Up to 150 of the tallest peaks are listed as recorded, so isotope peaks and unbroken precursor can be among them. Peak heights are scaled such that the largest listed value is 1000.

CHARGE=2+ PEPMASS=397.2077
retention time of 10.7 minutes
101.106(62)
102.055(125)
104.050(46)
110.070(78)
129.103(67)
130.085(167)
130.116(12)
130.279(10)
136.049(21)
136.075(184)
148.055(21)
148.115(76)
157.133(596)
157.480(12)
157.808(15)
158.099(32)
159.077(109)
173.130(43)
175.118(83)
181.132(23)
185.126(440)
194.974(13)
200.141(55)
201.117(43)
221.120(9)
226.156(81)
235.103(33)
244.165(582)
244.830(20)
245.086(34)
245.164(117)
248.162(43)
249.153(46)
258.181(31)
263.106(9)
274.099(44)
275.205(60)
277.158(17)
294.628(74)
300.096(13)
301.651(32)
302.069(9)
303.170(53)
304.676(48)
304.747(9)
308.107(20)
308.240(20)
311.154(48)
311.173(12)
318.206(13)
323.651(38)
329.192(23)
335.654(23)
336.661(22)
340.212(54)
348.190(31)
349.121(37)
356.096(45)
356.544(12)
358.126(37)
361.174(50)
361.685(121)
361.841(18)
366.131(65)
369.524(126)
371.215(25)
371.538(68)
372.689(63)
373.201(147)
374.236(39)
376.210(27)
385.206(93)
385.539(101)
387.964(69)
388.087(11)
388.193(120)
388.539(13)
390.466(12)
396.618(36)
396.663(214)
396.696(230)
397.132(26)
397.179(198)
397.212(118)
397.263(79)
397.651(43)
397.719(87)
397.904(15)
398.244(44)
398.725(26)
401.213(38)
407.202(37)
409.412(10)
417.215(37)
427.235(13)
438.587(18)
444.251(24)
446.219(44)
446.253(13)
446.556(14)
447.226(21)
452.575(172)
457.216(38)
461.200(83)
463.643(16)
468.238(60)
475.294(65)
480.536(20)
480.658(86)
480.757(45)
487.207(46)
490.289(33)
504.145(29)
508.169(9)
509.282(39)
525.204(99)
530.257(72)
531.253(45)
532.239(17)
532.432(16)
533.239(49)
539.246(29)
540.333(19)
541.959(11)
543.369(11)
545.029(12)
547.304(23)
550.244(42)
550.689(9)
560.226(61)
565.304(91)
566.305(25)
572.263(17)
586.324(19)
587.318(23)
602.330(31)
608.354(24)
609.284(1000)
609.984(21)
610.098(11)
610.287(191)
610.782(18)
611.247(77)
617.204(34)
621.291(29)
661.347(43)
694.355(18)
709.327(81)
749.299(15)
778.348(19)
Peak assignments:
- 244.17: y2
- 446.22: y4
- 609.28: y5
- 361.69: y6^2+
- 185.13: b2
- 348.19: b3
- 550.24: b5
- 130.09: y1-NH3
- 532.24: b5-H2O
- 157.13: a2
- 101.11: immonium K
- 136.08: immonium Y
- 447.23: y4 isotope
- 610.29: y5 isotope
Candidates, best first:
1. ALYSDPK, 80%

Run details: Derived from Homo sapiens. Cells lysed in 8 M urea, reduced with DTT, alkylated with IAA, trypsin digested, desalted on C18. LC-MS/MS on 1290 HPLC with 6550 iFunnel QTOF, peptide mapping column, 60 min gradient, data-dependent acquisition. Recorded for this sample: strain: HepaRG; material: differentiated HepaRG cells. Proteolysis was carried out with trypsin. Acquisition instrument: 6550 iFunnel Q-TOF LC/MS.